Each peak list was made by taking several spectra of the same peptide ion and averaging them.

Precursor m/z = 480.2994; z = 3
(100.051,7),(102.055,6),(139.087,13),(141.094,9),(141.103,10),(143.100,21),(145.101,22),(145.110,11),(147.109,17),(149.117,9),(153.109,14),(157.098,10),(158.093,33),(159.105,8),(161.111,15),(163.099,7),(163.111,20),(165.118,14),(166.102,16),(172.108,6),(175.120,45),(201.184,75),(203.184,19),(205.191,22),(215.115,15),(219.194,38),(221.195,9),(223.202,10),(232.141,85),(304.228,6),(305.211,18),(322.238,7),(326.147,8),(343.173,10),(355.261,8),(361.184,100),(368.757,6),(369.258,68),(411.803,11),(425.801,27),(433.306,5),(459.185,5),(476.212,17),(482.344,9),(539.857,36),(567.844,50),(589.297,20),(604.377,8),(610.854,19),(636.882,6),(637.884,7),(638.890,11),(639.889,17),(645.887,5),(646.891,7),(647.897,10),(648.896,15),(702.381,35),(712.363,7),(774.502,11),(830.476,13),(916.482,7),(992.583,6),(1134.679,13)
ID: [+304.2054]-K[+304.2054]LLDEGR
Match confidence: 99%
Alternatives: none found
Modifications: an iTRAQ 8-plex tag on the N-terminus and an iTRAQ 8-plex tag on K1 | Elemental formula: C49[13C]14H111N17[15N]2O18 | Share of listed intensity explained: 45% | Bond coverage: 6 of 6 | Order not shown by the fragments: none
Fragment assignments: y1 +R = 175.12 | y2 +G = 232.14 | y3 +E = 361.18 | y4 +D = 476.21 | y5 +L = 589.30 | y6 +L = 702.38 | b1 2+ +[+304.2054]-K[+304.2054] = 369.26 | b2 2+ +L = 425.80 | b3 2+ +L = 482.34 | b4 2+ +D = 539.86 | b5 2+ +E = 604.38 | y1-NH3 = 158.09 | y2-NH3 = 215.12 | y3-H2O = 343.17 | y4-NH3 = 459.19 | immonium E = 102.06 | intact tag = 305.21

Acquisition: The biological source of the sample is Escherichia coli. Peptide fragmentation: HCD.